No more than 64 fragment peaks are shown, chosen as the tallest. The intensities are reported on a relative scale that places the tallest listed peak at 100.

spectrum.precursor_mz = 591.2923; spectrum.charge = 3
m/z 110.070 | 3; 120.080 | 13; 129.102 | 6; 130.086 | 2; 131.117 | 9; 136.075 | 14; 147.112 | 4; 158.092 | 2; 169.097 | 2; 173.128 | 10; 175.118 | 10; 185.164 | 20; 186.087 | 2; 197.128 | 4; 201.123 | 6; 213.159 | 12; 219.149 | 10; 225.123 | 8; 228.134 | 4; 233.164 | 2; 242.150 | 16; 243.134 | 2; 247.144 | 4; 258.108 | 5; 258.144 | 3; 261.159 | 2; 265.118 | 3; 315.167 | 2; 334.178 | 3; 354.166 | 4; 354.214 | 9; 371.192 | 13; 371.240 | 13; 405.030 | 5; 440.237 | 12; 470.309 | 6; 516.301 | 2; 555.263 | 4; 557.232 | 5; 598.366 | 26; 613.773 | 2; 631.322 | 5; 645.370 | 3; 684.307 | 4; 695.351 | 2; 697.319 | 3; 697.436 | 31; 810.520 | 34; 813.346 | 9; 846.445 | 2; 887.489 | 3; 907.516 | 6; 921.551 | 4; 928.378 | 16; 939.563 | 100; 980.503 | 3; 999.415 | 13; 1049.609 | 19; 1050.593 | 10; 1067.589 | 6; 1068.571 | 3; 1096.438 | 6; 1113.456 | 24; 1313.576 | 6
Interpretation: VLFVSINADEEDHQR
Confidence in the match: very high
Other candidates: -
Molecular formula: C76H118N22O27; Monoisotopic mass: 1770.8537 Da; Error: +0.8 ppm; Explained intensity: 28%; Backbone bonds with an ion: 11 of 14; From protein: protein disulfide-isomerase (g.27570, A0A1B6G600); Position in protein: 18-32; Precursor neutral mass: 1770.855 Da; Order not fixed by the main ion series: V1-L2, F3-V4, H13-Q14
Assigned peaks:
m/z 110.070 | 3 "imm H"; 120.080 | 13 "imm F"; 129.102 | 6 "?"; 130.086 | 2 "?"; 131.117 | 9 "?"; 136.075 | 14 "?"; 147.112 | 4 "?"; 158.092 | 2 "y1-NH3"; 169.097 | 2 "?"; 173.128 | 10 "?"; 175.118 | 10 "y1"; 185.164 | 20 "a2"; 186.087 | 2 "?"; 197.128 | 4 "?"; 201.123 | 6 "?"; 213.159 | 12 "b2"; 219.149 | 10 "?"; 225.123 | 8 "?"; 228.134 | 4 "?"; 233.164 | 2 "?"; 242.150 | 16 "?"; 243.134 | 2 "?"; 247.144 | 4 "?"; 258.108 | 5 "?"; 258.144 | 3 "?"; 261.159 | 2 "?"; 265.118 | 3 "?"; 315.167 | 2 "internal-SIN"; 334.178 | 3 "internal-FVS"; 354.166 | 4 "?"; 354.214 | 9 "?"; 371.192 | 13 "?"; 371.240 | 13 "?"; 405.030 | 5 "?"; 440.237 | 12 "y3"; 470.309 | 6 "?"; 516.301 | 2 "?"; 555.263 | 4 "y4"; 557.232 | 5 "y9²⁺"; 598.366 | 26 "?"; 613.773 | 2 "y10²⁺"; 631.322 | 5 "?"; 645.370 | 3 "?"; 684.307 | 4 "y5"; 695.351 | 2 "?"; 697.319 | 3 "?"; 697.436 | 31 "?"; 810.520 | 34 "?"; 813.346 | 9 "y6"; 846.445 | 2 "?"; 887.489 | 3 "?"; 907.516 | 6 "?"; 921.551 | 4 "?"; 928.378 | 16 "y7"; 939.563 | 100 "?"; 980.503 | 3 "?"; 999.415 | 13 "y8"; 1049.609 | 19 "?"; 1050.593 | 10 "?"; 1067.589 | 6 "?"; 1068.571 | 3 "?"; 1096.438 | 6 "y9-NH3"; 1113.456 | 24 "y9"; 1313.576 | 6 "y11"

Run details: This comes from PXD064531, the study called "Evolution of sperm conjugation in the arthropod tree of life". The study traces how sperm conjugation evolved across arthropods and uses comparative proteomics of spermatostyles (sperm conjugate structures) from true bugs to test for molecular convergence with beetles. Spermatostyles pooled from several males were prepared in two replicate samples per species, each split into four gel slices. Recorded for this sample: organism: Cuerna striata; material: spermatostyles (pooled from several males); extract: SDS-PAGE gel slice, in-gel tryptic digest; fraction: gel slice 2. Proteins were subjected to digestion with trypsin. The mass spectrometer used for acquisition was Orbitrap Fusion Lumos.